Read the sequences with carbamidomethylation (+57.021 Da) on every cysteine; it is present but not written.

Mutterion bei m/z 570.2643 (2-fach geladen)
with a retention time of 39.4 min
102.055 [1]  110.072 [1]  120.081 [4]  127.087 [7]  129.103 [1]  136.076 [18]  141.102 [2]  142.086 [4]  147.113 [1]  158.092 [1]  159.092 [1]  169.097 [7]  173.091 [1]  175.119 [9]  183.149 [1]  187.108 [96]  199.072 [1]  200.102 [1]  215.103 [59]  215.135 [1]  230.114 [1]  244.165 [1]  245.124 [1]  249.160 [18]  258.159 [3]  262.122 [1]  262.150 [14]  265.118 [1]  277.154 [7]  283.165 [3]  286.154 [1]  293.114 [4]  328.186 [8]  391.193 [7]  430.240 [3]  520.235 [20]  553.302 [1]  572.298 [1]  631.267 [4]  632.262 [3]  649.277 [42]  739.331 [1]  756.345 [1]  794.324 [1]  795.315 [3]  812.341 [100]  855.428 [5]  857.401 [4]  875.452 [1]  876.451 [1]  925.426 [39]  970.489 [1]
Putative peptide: DVIYEEESR - high, 99%
Precursor mass error: -0.2 ppm
Taxon: Homo sapiens
Precursor neutral mass: 1138.514 Da
Fragment matches:
102.055 [1] [imm. E]  110.072 [1] [unassigned]  120.081 [4] [unassigned]  127.087 [7] [unassigned]  129.103 [1] [unassigned]  136.076 [18] [imm. Y]  141.102 [2] [unassigned]  142.086 [4] [unassigned]  147.113 [1] [unassigned]  158.092 [1] [y1-NH3]  159.092 [1] [unassigned]  169.097 [7] [unassigned]  173.091 [1] [unassigned]  175.119 [9] [y1]  183.149 [1] [unassigned]  187.108 [96] [a2]  199.072 [1] [unassigned]  200.102 [1] [unassigned]  215.103 [59] [b2]  215.135 [1] [unassigned]  230.114 [1] [unassigned]  244.165 [1] [unassigned]  245.124 [1] [y2-NH3]  249.160 [18] [IY-CO internal]  258.159 [3] [unassigned]  262.122 [1] [unassigned]  262.150 [14] [y2]  265.118 [1] [YE-CO internal]  277.154 [7] [IY internal]  283.165 [3] [unassigned]  286.154 [1] [unassigned]  293.114 [4] [YE internal]  328.186 [8] [b3]  391.193 [7] [y3]  430.240 [3] [unassigned]  520.235 [20] [y4]  553.302 [1] [unassigned]  572.298 [1] [unassigned]  631.267 [4] [y5-H2O]  632.262 [3] [unassigned]  649.277 [42] [y5]  739.331 [1] [unassigned]  756.345 [1] [unassigned]  794.324 [1] [y6-H2O]  795.315 [3] [y6-NH3]  812.341 [100] [y6]  855.428 [5] [unassigned]  857.401 [4] [unassigned]  875.452 [1] [unassigned]  876.451 [1] [unassigned]  925.426 [39] [y7]  970.489 [1] [unassigned]

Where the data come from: Species: Homo sapiens. Recorded for this sample: strain: Saos-2; material: cells; extract: co-immunoprecipitate. Peptides were produced with trypsin as the protease. Instrument: Q Exactive HF (fragmentation by HCD).